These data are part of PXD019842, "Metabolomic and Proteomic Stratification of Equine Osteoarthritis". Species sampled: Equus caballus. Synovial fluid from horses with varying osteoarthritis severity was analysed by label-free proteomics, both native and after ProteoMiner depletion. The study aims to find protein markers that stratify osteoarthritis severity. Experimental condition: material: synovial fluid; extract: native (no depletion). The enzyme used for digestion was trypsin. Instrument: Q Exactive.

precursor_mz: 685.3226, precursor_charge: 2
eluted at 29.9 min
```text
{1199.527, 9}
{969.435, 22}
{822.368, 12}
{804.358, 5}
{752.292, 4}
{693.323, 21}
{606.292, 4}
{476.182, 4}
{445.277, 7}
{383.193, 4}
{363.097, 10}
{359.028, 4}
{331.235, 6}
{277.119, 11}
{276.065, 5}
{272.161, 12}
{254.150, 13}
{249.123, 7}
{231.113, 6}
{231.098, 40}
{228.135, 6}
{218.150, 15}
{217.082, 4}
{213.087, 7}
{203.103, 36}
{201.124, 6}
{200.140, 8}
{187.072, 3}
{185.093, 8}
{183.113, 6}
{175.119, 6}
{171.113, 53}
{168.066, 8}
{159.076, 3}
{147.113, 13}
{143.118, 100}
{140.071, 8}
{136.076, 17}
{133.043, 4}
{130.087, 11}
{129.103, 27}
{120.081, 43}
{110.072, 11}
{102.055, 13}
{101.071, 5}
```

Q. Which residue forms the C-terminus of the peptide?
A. The residue is lysine (K).

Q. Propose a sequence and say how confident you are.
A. {"AVTEFESC[Carbamidomethyl]N[Deamidated]LAK": "98%"}

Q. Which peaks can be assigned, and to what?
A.
147.113,y1 +K
218.150,y2 +A
331.235,y3 +L
606.292,y5 +C[Carbamidomethyl]N[Deamidated]
693.323,y6 +S
822.368,y7 +E
969.435,y8 +F
1199.527,y10 +TE
171.113,b2 +AV
272.161,b3 +T
129.103,y1-H2O
130.087,y1-NH3
200.140,y2-H2O
201.124,y2-NH3
804.358,y7-H2O
254.150,b3-H2O
383.193,b4-H2O
143.118,a2
203.103,TE-CO internal
213.087,TE-H2O internal
217.082,ES internal
231.098,TE internal
249.123,EF-CO internal
276.065,C[Carbamidomethyl]N[Deamidated] internal
277.119,EF internal
363.097,SC[Carbamidomethyl]N[Deamidated] internal
476.182,SC[Carbamidomethyl]N[Deamidated]L internal
102.055,imm E
120.081,imm F
133.043,imm C(cam)